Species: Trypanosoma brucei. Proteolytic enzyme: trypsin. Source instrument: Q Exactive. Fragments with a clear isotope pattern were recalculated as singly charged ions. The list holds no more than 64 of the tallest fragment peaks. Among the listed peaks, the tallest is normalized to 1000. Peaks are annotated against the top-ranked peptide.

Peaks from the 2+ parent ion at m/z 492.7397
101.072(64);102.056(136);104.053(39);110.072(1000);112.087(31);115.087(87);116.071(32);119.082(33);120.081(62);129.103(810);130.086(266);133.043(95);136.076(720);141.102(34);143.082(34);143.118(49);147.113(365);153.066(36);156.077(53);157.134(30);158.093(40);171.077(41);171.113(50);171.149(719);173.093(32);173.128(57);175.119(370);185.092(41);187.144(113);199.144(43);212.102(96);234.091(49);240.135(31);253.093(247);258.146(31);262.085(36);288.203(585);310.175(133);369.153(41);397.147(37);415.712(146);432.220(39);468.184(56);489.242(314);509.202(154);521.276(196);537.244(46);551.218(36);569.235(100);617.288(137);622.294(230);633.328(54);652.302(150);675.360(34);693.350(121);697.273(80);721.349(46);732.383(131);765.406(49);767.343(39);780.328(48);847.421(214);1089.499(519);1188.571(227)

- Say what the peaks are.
  y(1) (175.12), y(2) (288.20), y(5) (633.33), y(6) (732.38), y(7) (847.42), b(2) (253.09), b(6) (697.27), y(1)-NH3 (158.09), immonium E (102.06), immonium H (110.07), immonium R-NH3 (112.09)

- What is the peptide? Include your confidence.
  HDVETDIR
Match probability: 0.98

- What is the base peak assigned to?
  Peak m/z 110.072 -> immonium H: the immonium ion of histidine.

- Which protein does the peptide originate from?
  Dynein heavy chain, putative (Tb08.28L1.260, Q57YY8), residues 1312 to 1319.